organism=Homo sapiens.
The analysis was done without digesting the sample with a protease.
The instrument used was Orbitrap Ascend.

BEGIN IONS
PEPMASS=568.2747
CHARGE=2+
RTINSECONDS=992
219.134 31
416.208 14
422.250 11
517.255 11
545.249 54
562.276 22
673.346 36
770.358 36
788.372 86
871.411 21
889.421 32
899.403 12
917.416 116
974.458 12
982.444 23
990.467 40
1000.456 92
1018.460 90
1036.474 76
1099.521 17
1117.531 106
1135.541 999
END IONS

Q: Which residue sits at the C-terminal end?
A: V (valine).

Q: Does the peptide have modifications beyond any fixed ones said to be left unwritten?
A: None to report.

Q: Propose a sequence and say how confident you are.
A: RQMEKDETV (99%)

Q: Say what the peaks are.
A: 1135.541 (precursor), 917.416 (b7), 1000.456 (b8-18), 1018.460 (b8), 788.372 (b6), 545.249 (b4), 990.467 (a8), 673.346 (b5), 770.358 (b6-18), 889.421 (a7), 219.134 (y2), 416.208 (b3), 899.403 (b7-18), 517.255 (a4)

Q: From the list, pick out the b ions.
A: b3, b4, b5, b6, b7 and b8.

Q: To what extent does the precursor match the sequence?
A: The error is +0.8 ppm relative to the theoretical m/z of 568.2742.